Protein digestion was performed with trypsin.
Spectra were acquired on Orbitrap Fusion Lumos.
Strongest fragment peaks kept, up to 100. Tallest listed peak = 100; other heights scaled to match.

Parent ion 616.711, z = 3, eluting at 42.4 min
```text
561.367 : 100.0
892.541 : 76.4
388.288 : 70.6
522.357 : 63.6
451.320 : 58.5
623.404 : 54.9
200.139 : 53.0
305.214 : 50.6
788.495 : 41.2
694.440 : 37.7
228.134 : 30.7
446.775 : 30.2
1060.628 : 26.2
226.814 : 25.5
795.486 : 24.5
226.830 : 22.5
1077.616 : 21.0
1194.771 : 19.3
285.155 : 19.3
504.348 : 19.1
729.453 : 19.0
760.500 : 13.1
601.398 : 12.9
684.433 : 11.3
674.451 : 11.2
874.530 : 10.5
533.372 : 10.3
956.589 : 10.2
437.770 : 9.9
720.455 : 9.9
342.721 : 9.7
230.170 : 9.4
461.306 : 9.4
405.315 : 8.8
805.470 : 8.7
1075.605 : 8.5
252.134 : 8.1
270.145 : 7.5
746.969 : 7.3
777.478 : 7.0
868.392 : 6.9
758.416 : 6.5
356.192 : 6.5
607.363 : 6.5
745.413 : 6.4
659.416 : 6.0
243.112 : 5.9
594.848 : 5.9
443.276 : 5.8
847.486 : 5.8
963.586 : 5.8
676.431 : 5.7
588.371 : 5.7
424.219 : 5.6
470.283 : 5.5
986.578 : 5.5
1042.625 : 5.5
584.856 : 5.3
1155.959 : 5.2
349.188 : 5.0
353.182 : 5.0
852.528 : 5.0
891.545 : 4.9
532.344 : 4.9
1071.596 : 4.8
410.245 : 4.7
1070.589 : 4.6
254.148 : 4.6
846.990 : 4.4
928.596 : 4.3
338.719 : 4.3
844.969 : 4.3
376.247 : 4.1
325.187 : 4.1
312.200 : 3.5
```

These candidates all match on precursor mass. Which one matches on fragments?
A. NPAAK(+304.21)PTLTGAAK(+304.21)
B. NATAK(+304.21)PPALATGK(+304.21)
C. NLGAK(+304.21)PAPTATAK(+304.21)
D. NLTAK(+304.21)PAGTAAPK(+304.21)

C fits best. Number of matched b and y ions: 2 for A, 2 for B, 16 for C and 2 for D.

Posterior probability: 0.99
Peak labels:
* 561.367 = internal GAK(+304.21)
* 892.541 = y6
* 522.357 = y2
* 451.320 = y1
* 623.404 = y3
* 200.139 = a2
* 305.214 = intact tag
* 788.495 = b5
* 694.440 = y4
* 228.134 = b2
* 446.775 = y6++
* 1060.628 = y8
* 795.486 = y5
* 285.155 = b3
* 504.348 = y2-H2O
* 760.500 = a5
* 601.398 = internal AK(+304.21)P
* 674.451 = internal LGAK(+304.21)
* 874.530 = y6-H2O
* 956.589 = b7
* 437.770 = y6-H2O++
* 252.134 = internal APT-H2O
* 270.145 = internal APT
* 746.969 = y9++
* 777.478 = y5-H2O
* 356.192 = b4
* 443.276 = b6++
* 963.586 = y7
* 676.431 = y4-H2O
* 470.283 = b7-NH3++
* 1042.625 = y8-H2O
* 338.719 = y4-H2O++